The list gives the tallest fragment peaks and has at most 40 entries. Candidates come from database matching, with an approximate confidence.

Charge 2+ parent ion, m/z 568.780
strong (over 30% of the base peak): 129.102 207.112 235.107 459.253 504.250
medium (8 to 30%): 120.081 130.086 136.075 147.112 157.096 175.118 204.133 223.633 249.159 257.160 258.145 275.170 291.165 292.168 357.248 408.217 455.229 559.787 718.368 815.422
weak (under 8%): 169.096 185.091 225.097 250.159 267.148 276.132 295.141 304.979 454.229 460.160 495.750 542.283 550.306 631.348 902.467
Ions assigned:
| m/z | ion |
|---|---|
| 147.11 | y1 |
| 275.17 | y2 |
| 459.25 | y4 |
| 718.37 | y7 |
| 815.42 | y8 |
| 408.22 | y8(2+) |
| 235.11 | b2 |
| 129.10 | y1-H2O |
| 130.09 | y1-NH3 |
| 257.16 | y2-H2O |
| 258.15 | y2-NH3 |
| 542.28 | y5-H2O |
| 207.11 | a2 |
| 157.10 | int. SP-CO |
| 185.09 | int. SP |
| 454.23 | int. PSATP |
| 120.08 | immonium F |
Top hit: SFSPSATPSQK - confident
PTMs: none; Formula: C49H77N13O18; Theoretical neutral mass: 1135.5510 Da; Explained intensity: 62%; Cleavages seen: 6 of 10; Precursor neutral mass: 1135.545 Da; Order not fixed by the main ion series: S1-F2, S5-T7, P8-S9

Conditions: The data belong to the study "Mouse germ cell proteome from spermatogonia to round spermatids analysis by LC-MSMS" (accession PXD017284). The biological material was derived from Mus musculus. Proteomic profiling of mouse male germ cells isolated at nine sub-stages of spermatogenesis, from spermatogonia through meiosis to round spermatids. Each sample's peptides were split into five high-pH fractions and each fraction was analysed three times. Conditions of this sample: material: male germ cells; fraction: fraction 5. Proteolytic enzyme: trypsin. MS instrument: Q Exactive HF | fragmentation: HCD.